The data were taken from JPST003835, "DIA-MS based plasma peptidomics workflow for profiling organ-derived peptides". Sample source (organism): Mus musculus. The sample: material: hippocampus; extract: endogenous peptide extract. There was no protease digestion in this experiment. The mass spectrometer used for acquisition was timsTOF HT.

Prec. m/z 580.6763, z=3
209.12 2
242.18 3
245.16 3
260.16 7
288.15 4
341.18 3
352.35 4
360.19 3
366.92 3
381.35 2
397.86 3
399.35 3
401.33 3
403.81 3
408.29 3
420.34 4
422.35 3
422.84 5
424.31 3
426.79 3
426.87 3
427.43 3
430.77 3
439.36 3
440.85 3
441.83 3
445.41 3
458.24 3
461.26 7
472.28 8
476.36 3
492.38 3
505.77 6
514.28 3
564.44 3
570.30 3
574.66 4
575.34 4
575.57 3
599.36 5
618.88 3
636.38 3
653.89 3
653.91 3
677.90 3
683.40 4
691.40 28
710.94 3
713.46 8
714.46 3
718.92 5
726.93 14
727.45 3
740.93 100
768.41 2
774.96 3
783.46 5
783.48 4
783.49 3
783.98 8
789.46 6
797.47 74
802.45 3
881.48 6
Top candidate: SSLALKLPETRGQVLQ [0.90]
Chemical formula: C76H134N22O24
Mass error: +7.4 ppm
Matched intensity: 61%
Bond coverage: 7 of 15
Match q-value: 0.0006
Organism: Mus musculus
Residues the ladder does not order: A4-L5, K6-L7, P8-Q13
Fragment assignments:
260.16	y2
288.15	b3
341.18	b4-H2O
472.28	b5
505.77	y9-NH3(2+)
514.28	y9(2+)
574.66	prec-H2O(3+)
691.40	b13(2+)
713.46	b7
726.93	y13(2+)
740.93	b14(2+)
774.96	y14-NH3(2+)
783.48	y14(2+)
797.47	b15(2+)